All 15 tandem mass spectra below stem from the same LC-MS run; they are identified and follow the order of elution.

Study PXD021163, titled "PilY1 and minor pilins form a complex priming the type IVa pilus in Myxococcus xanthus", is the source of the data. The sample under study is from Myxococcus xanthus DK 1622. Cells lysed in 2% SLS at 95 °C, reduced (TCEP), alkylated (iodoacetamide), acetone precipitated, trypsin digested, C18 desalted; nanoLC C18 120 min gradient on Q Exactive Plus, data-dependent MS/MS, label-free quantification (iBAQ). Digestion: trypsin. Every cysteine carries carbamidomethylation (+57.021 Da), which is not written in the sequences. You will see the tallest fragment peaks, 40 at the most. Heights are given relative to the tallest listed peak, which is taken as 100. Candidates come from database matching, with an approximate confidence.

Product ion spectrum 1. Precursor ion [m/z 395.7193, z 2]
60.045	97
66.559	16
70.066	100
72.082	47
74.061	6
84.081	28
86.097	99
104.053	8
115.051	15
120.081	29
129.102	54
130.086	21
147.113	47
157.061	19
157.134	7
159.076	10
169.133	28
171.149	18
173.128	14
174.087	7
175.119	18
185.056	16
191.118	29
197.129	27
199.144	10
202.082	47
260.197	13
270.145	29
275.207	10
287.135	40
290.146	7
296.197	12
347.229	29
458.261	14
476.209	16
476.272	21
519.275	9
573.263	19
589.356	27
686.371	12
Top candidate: SNIESLK (confidence 99%)
Fragment assignments: 147.11 [y1 +K] | 260.20 [y2 +L] | 347.23 [y3 +S] | 476.27 [y4 +E] | 589.36 [y5 +I] | 202.08 [b2 +SN] | 129.10 [y1-H2O] | 130.09 [y1-NH3] | 458.26 [y4-H2O] | 686.37 [y6-NH3] | 185.06 [b2-NH3] | 60.05 [a1] | 174.09 [a2] | 84.08 [imm. K-NH3] | 86.10 [imm. L/I]

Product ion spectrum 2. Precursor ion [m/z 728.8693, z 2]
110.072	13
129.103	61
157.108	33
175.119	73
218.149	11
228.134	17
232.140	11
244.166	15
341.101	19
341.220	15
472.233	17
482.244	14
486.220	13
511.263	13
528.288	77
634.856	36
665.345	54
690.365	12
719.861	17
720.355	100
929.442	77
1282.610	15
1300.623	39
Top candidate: RWESAAVEPANAR (confidence 90%)
Fragment assignments: 175.12 [y1 +R] | 528.29 [y5] | 1300.62 [y12] | 472.23 [b3 +RWE] | 929.44 [b8] | 1282.61 [b12] | 157.11 [y1-H2O] | 511.26 [y5-NH3] | 719.86 [precursor-H2O++] | 720.36 [precursor-NH3++]

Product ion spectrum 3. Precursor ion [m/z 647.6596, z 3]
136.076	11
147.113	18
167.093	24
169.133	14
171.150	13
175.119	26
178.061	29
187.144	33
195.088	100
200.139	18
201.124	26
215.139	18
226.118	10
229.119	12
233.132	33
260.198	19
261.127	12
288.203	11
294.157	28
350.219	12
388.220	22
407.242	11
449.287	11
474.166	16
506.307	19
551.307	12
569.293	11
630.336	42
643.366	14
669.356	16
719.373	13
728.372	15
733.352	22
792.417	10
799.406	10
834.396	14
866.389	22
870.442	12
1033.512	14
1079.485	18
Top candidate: GHVIVHPDGPQAPNM(+15.99)DLK (confidence 99%)
Fragment assignments: 147.11 [y1 +K] | 260.20 [y2 +L] | 733.35 [y6] | 195.09 [b2 +GH] | 294.16 [b3 +V] | 407.24 [b4 +I] | 506.31 [b5 +V] | 643.37 [b6 +H] | 569.29 [b11++] | 669.36 [y6-CH4SO] | 167.09 [a2] | 350.22 [internal HVI] | 449.29 [internal HVIV] | 474.17 [internal PNM(+15.99)D]

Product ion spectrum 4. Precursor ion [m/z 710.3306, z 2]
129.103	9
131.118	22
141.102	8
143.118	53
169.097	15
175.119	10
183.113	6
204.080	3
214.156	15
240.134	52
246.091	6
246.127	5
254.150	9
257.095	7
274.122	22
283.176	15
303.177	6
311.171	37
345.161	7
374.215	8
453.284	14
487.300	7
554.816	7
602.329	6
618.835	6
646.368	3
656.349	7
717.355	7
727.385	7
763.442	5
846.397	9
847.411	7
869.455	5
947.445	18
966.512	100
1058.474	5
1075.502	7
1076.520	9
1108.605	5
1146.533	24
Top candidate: LCAQTEDDIAGAR (confidence 99%)
Fragment assignments: 175.12 [y1 +R] | 303.18 [y3 +GA] | 374.22 [y4 +A] | 487.30 [y5 +I] | 602.33 [y6 +D] | 717.36 [y7 +D] | 846.40 [y8 +E] | 947.45 [y9 +T] | 1075.50 [y10 +Q] | 1146.53 [y11 +A] | 274.12 [b2 +LC] | 345.16 [b3 +A] | 1058.47 [y10-NH3] | 246.13 [a2]

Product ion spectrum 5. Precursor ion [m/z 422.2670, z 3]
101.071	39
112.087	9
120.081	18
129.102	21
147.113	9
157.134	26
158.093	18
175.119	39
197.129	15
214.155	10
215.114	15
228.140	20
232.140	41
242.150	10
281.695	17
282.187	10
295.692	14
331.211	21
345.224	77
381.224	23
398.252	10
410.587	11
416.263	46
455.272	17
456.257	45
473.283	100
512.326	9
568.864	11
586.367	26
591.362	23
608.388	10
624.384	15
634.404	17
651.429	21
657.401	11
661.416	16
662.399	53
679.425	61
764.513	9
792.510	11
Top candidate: QLRPLAIQLGR (confidence 99%)
Fragment assignments: 175.12 [y1 +R] | 232.14 [y2 +G] | 345.22 [y3 +L] | 473.28 [y4 +Q] | 586.37 [y5 +I] | 657.40 [y6 +A] | 512.33 [y9++ +RPL] | 568.86 [y10++ +L] | 242.15 [b2 +QL] | 398.25 [b3 +R] | 608.39 [b5 +PL] | 679.43 [b6 +A] | 792.51 [b7 +I] | 158.09 [y1-NH3] | 215.11 [y2-NH3] | 455.27 [y4-H2O] | 456.26 [y4-NH3] | 381.22 [b3-NH3] | 591.36 [b5-NH3] | 295.69 [b5-H2O++] | 661.42 [b6-H2O] | 662.40 [b6-NH3] | 331.21 [b6-H2O++] | 101.07 [a1] | 214.16 [a2] | 651.43 [a6] | 764.51 [a7] | 416.26 [precursor-H2O+++] | 112.09 [imm. R-NH3]

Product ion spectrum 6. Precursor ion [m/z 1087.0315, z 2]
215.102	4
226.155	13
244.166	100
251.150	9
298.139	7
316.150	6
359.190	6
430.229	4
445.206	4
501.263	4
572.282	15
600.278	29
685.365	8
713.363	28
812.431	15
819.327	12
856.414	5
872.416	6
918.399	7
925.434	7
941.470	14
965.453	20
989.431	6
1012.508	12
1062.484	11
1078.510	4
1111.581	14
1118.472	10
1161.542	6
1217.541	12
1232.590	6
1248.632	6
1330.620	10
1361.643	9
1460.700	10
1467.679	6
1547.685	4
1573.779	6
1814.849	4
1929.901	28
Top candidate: DVTFHLVEAVHSSSYAADPK (confidence 99%)
Fragment assignments: 244.17 [y2 +PK] | 359.19 [y3 +D] | 430.23 [y4 +A] | 501.26 [y5 +A] | 925.43 [y9] | 1062.48 [y10 +H] | 1161.54 [y11 +V] | 1232.59 [y12 +A] | 1361.64 [y13 +E] | 1460.70 [y14 +V] | 1573.78 [y15 +L] | 215.10 [b2 +DV] | 316.15 [b3 +T] | 600.28 [b5 +FH] | 713.36 [b6 +L] | 812.43 [b7 +V] | 941.47 [b8 +E] | 1012.51 [b9 +A] | 1111.58 [b10 +V] | 1248.63 [b11 +H] | 872.42 [b16++] | 1814.85 [b17 +A] | 1929.90 [b18 +D] | 965.45 [b18++] | 226.16 [y2-H2O] | 572.28 [y11-H2O++] | 298.14 [b3-H2O] | 445.21 [b4-H2O] | 685.37 [a6] | 1078.51 [precursor-NH3++] | 251.15 [internal HL]

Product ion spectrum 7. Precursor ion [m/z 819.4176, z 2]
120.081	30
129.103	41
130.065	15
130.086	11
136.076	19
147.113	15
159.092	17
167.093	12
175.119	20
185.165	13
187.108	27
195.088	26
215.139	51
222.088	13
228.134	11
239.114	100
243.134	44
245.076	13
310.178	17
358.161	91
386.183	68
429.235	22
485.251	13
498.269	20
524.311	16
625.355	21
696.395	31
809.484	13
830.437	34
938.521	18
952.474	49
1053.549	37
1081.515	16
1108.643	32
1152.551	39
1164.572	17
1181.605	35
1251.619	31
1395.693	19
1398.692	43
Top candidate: LEDVQDEIATTLYK (confidence 99%)
Fragment assignments: 147.11 [y1 +K] | 310.18 [y2 +Y] | 524.31 [y4 +TL] | 625.36 [y5 +T] | 696.40 [y6 +A] | 809.48 [y7 +I] | 938.52 [y8 +E] | 1053.55 [y9 +D] | 1181.61 [y10 +Q] | 1395.69 [y12 +DV] | 243.13 [b2 +LE] | 358.16 [b3 +D] | 129.10 [y1-H2O] | 130.09 [y1-NH3] | 1164.57 [y10-NH3] | 215.14 [a2] | 136.08 [imm. Y]
Probable second peptide in the scan: THFVAEPFVMATMR, 2+, precursor 818.90. Ions: 175.12 [y1] | 239.11 [b2] | 386.18 [b3] | 485.25 [b4] | 952.47 [y8] | 1081.52 [y9] | 1152.55 [y10] | 1251.62 [y11] | 1398.69 [y12]

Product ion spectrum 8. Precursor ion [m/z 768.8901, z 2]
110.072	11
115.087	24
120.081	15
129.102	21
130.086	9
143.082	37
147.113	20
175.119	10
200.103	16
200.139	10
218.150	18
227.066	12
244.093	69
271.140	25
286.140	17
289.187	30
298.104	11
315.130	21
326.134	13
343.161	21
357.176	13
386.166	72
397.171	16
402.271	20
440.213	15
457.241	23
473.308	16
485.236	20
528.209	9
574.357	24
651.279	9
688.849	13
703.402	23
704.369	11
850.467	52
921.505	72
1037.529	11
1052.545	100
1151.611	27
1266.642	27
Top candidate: AAQDVMAFETALAAK (confidence 99%)
Fragment assignments: 147.11 [y1 +K] | 218.15 [y2 +A] | 289.19 [y3 +A] | 402.27 [y4 +L] | 473.31 [y5 +A] | 574.36 [y6 +T] | 703.40 [y7 +E] | 850.47 [y8 +F] | 921.51 [y9 +A] | 1052.55 [y10 +M] | 1151.61 [y11 +V] | 1266.64 [y12 +D] | 143.08 [b2 +AA] | 271.14 [b3 +Q] | 386.17 [b4 +D] | 485.24 [b5 +V] | 129.10 [y1-H2O] | 130.09 [y1-NH3] | 200.14 [y2-H2O] | 688.85 [y13-H2O++] | 115.09 [a2] | 457.24 [a5] | 200.10 [internal AQ] | 244.09 [internal QD] | 315.13 [internal AQD] | 343.16 [internal QDV] | 120.08 [imm. F]

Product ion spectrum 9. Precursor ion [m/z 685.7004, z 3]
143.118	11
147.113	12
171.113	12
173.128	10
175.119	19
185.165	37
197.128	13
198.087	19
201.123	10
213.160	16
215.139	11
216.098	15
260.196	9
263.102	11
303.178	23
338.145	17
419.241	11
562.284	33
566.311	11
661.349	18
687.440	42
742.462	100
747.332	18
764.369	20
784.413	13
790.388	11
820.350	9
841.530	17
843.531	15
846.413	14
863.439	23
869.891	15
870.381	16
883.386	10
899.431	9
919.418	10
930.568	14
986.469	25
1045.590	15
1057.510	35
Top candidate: QGSHSPIGVFDSGVGGLTVLK (confidence 90%)
Fragment assignments: 147.11 [y1 +K] | 260.20 [y2 +L] | 687.44 [y7] | 843.53 [y9 +GV] | 930.57 [y10 +S] | 1045.59 [y11 +D] | 764.37 [b8] | 863.44 [b9 +V] | 846.41 [b9-NH3]

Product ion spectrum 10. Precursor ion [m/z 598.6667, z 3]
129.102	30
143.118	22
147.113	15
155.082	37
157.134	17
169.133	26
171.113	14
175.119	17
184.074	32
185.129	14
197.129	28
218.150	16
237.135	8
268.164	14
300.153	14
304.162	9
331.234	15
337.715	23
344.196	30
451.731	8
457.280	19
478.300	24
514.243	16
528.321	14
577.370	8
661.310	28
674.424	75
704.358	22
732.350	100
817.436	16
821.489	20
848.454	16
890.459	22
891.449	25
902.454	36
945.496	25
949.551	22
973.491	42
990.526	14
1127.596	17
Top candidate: RPEMFALGAFPVFLAK (confidence 99%)
Fragment assignments: 147.11 [y1 +K] | 218.15 [y2 +A] | 331.23 [y3 +L] | 478.30 [y4 +F] | 577.37 [y5 +V] | 674.42 [y6 +P] | 337.72 [y6++] | 821.49 [y7 +F] | 949.55 [y9 +GA] | 514.24 [b4] | 661.31 [b5 +F] | 732.35 [b6 +A] | 902.45 [b8 +LG] | 451.73 [b8++] | 973.49 [b9 +A] | 129.10 [y1-H2O] | 237.14 [b2-NH3] | 704.36 [a6] | 945.50 [a9] | 143.12 [internal LG-CO] | 157.13 [internal AL-CO] | 169.13 [internal PV-CO] | 171.11 [internal LG] | 185.13 [internal AL] | 197.13 [internal PV] | 344.20 [internal FPV] | 457.28 [internal PVFL] | 528.32 [internal PVFLA]

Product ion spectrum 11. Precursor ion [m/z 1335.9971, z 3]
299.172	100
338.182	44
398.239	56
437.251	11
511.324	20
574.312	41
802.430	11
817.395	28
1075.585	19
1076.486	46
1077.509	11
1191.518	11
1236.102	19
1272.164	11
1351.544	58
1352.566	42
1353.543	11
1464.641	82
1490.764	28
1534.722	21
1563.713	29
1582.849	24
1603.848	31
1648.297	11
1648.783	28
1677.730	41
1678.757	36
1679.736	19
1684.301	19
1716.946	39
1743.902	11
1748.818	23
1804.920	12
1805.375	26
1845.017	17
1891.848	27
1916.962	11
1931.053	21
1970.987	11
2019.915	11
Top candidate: AQVVIEAGGIHSGEAALIQAAQDVNVLCDQMNEHVYR (confidence 99%)
Fragment assignments: 338.18 [y2 +YR] | 437.25 [y3 +V] | 574.31 [y4 +H] | 817.40 [y6 +NE] | 1076.49 [y8 +QM] | 1191.52 [y9 +D] | 1351.54 [y10 +C] | 1464.64 [y11 +L] | 1563.71 [y12 +V] | 1677.73 [y13 +N] | 1891.85 [y15 +DV] | 2019.92 [y16 +Q] | 1534.72 [y27++] | 1648.30 [y30++ +GGI] | 299.17 [b3 +AQV] | 398.24 [b4 +V] | 511.32 [b5 +I] | 1075.59 [b11] | 1490.76 [b16] | 1603.85 [b17 +L] | 802.43 [b17++] | 1716.95 [b18 +I] | 1845.02 [b19 +Q]

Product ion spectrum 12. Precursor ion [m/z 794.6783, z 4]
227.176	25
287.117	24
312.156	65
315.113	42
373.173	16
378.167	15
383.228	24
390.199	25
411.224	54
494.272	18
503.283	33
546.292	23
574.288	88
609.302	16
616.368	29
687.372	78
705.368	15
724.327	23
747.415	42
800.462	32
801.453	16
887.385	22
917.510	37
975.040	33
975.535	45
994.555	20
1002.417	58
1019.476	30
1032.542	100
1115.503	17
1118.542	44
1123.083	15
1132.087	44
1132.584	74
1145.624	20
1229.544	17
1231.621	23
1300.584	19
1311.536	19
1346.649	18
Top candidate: IIPVDVYIPGCPPRPEQVLDGLMLLQDK (confidence 90%)
Fragment assignments: 390.20 [y3 +QDK] | 503.28 [y4 +L] | 616.37 [y5 +L] | 747.42 [y6 +M] | 917.51 [y8 +GL] | 1032.54 [y9 +D] | 1145.62 [y10 +L] | 975.04 [y17++] | 1132.09 [y20++ +PGC] | 227.18 [b2 +II] | 800.46 [b7] | 373.17 [y3-NH3] | 1123.08 [y20-H2O++] | 312.16 [internal PVD] | 315.11 [internal PGC] | 378.17 [internal DVY] | 411.22 [internal PVDV] | 574.29 [internal PVDVY] | 687.37 [internal PVDVYI] | 705.37 [internal PPRPEQ] | 975.54 [y17++ isotope] | 1132.58 [y20++ isotope]
Probable second peptide in the scan: SDEPSLQLLVANLDYDDYVGR, 3+, precursor 794.72. Ions: 494.27 [y4] | 609.30 [y5] | 724.33 [y6] | 1002.42 [y8] | 1115.50 [y9] | 1229.54 [y10] | 1300.58 [y11]

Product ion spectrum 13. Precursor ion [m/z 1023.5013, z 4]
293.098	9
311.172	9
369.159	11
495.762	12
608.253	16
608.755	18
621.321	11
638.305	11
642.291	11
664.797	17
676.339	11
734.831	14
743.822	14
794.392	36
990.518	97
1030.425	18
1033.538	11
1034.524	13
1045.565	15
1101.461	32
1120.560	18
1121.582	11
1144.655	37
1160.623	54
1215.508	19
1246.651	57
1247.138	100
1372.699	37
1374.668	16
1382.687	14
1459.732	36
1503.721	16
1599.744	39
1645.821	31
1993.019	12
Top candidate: AGAFASHCPMANITGLPAMSLPLHWSPDGLPVGVQFMGR (confidence 90%)
Fragment assignments: 638.31 [y5] | 794.39 [y7 +GV] | 990.52 [y9 +PV] | 495.76 [y9++] | 1160.62 [y11 +GL] | 1372.70 [y13 +PD] | 1459.73 [y14 +S] | 1645.82 [y15 +W] | 1993.02 [y18 +PLH] | 1246.65 [y23++] | 642.29 [b7] | 1030.43 [b10 +CPM] | 1101.46 [b11 +A] | 1215.51 [b12 +N] | 608.25 [b12++] | 664.80 [b13++ +I] | 743.82 [b15++ +TG] | 1599.74 [b16 +L] | 734.83 [b15-H2O++] | 608.76 [b12++ isotope]

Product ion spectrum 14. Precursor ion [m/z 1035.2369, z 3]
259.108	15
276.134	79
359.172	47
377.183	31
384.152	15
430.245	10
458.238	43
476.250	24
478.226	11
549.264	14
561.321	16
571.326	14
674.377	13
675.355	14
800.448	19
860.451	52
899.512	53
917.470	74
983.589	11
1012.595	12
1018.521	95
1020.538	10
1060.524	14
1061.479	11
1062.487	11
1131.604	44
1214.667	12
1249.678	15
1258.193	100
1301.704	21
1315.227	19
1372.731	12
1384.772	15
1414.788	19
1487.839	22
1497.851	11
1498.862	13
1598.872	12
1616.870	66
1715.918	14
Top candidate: FQTVIPQLGPHGLVPFAGLLTGPTLASSER (confidence 90%)
Fragment assignments: 478.23 [y4] | 549.26 [y5 +A] | 860.45 [y8 +PTL] | 917.47 [y9 +G] | 1018.52 [y10 +T] | 1131.60 [y11 +L] | 1301.70 [y13 +GL] | 1372.73 [y14 +A] | 1616.87 [y16 +PF] | 1715.92 [y17 +V] | 1258.19 [y25++] | 1414.79 [y28++ +TVI] | 276.13 [b2 +FQ] | 377.18 [b3 +T] | 476.25 [b4 +V] | 1487.84 [b14] | 1598.87 [y16-H2O] | 1249.68 [y25-NH3++] | 259.11 [b2-NH3] | 359.17 [b3-H2O] | 458.24 [b4-H2O] | 571.33 [b5-H2O]

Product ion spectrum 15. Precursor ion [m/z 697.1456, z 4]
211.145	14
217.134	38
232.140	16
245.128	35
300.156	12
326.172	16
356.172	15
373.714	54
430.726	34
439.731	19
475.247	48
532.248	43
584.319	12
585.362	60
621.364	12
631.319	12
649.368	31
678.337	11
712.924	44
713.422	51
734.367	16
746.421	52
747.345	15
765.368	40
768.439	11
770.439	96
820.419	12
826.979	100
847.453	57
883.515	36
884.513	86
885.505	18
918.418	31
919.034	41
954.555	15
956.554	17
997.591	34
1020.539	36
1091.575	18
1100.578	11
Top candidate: FHAPPGASLAALLDAAGRLPLPPYITR (confidence 90%)
Fragment assignments: 649.37 [y5] | 746.42 [y6 +P] | 373.71 [y6++] | 956.55 [y8 +PL] | 712.92 [y13++] | 770.44 [y14++ +D] | 826.98 [y15++ +L] | 883.52 [y16++ +L] | 919.03 [y17++ +A] | 954.56 [y18++ +A] | 356.17 [b3 +FHA] | 678.34 [b7] | 765.37 [b8 +S] | 439.73 [b9++ +L] | 475.25 [b10++ +A] | 430.73 [b9-H2O++] | 211.15 [internal LP] | 300.16 [internal LDA] | 713.42 [y13++ isotope]